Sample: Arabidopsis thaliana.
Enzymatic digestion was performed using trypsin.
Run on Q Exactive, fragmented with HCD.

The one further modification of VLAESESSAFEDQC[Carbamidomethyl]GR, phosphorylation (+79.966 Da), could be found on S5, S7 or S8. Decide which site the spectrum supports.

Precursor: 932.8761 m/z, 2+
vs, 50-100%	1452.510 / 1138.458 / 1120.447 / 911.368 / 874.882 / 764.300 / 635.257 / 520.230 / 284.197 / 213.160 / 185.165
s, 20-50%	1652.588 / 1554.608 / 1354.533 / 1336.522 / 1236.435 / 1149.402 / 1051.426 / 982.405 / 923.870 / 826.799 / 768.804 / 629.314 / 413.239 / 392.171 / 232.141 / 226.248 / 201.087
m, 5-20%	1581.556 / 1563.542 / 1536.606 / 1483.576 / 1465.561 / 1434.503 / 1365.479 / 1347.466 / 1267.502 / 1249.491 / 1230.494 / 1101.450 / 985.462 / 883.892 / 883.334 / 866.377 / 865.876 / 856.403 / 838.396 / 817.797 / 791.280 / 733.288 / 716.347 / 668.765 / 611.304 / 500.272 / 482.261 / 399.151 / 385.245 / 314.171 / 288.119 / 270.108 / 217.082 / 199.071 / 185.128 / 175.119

Take b7 at 716.347 and y9 at 1149.402: this evidence fits S8 and not S7. A modification at S8 accounts for b6 at 629.314, y9 at 1149.402 and y10 at 1236.435, whereas one at S5 does not. The position is S8, as in VLAESESS[Phospho]AFEDQC[Carbamidomethyl]GR.

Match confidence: 0.99
Fragment ions: 175.119 is y1 | 185.128 is int LA | 185.165 is a2 | 199.071 is int ES-18 | 201.087 is int AE | 213.160 is b2 | 217.082 is int ES | 232.141 is y2 | 270.108 is int AES-18 | 284.197 is b3 | 288.119 is int AES | 314.171 is int LAE | 385.245 is a4 | 392.171 is y3 | 413.239 is b4 | 482.261 is b5-18 | 500.272 is b5 | 520.230 is y4 | 611.304 is b6-18 | 629.314 is b6 | 635.257 is y5 | 716.347 is b7 | 764.300 is y6 | 791.280 is y13(2+) | 817.797 is y14-18(2+) | 826.799 is y14(2+) | 856.403 is b9-98 | 883.892 is parent-98(2+) | 911.368 is y7 | 923.870 is parent-18(2+) | 982.405 is y8 | 1051.426 is y9-98 | 1101.450 is b10 | 1138.458 is y10-98 | 1149.402 is y9 | 1230.494 is b11 | 1236.435 is y10 | 1267.502 is y11-98 | 1347.466 is y11-18 | 1354.533 is y12-98 | 1365.479 is y11 | 1434.503 is y12-18 | 1452.510 is y12 | 1483.576 is y13-98 | 1554.608 is y14-98 | 1563.542 is y13-18 | 1581.556 is y13 | 1652.588 is y14